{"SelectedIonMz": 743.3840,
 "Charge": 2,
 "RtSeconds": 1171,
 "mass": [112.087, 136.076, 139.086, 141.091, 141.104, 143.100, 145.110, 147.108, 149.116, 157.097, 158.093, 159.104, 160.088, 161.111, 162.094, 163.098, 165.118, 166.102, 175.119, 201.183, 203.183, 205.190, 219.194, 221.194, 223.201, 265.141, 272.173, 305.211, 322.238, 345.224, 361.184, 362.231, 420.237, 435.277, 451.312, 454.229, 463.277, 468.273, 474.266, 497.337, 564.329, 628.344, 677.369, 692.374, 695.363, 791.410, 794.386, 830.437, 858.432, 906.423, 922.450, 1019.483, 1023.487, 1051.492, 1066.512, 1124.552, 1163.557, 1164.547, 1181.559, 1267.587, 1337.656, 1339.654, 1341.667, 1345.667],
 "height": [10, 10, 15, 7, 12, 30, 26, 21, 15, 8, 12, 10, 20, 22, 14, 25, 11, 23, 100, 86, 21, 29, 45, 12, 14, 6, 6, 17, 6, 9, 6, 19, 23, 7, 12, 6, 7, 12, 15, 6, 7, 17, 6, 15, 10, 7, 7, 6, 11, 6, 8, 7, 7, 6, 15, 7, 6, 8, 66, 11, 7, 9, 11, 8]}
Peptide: [iTRAQ8plex]-DSATDQELFR (fairly confident)
Formula: C56[13C]7H100N17[15N]O23 | Mass error: +8.1 ppm | Intensity explained: 23% | Bonds covered: 6 of 9 | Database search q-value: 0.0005 | Measured neutral mass: 1484.753 Da | Order taken from the database: S2-D5
Ions assigned:
175.119: y1+
420.237: b1+
305.211: whole tag
1066.512: y9+
692.374: y5+
158.093: y1-NH3+
112.087: imm R-NH3
1164.547: b8+
922.450: b6+
1023.487: a7+
794.386: b5+
435.277: y3+
1051.492: b7+

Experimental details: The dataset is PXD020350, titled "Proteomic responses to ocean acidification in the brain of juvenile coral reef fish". The sample material stems from Acanthochromis polyacanthus. Sample details: material: whole brain; time: juvenile, 5 weeks old; extract: protein, tryptic peptides, SCX fractionated; mixed channels: control and elevated CO2 (short-term, long-term, inter-generational) for sensitive and tolerant parental phenotypes. enzyme=trypsin. MS instrument: Q Exactive HF.